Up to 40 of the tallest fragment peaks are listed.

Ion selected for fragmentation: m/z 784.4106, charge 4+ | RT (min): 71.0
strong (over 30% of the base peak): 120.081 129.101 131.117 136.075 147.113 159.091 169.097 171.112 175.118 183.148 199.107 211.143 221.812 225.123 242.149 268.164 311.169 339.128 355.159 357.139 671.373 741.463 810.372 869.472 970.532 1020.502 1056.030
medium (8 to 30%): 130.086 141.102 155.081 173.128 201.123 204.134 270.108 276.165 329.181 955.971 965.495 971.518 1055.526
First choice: GDLSQHATPLPTPAVLPGDSPITPTPEQIGK (about even, 60%)
Peak annotations:
147.113  y1
204.134  y2
671.373  y6
869.472  y8
810.372  b8
1020.502  b10
129.101  y1-H2O
130.086  y1-NH3
355.159  b4-H2O
268.164  internal-PAV
270.108  internal-PGD
311.169  internal-LSQ-H2O
329.181  internal-LSQ
357.139  internal-PGDS

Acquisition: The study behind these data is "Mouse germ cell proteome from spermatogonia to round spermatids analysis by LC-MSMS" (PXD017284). The sample comes from Mus musculus. Digestion of the proteins employed trypsin. MS2 spectra: HCD, acquired on Q Exactive HF.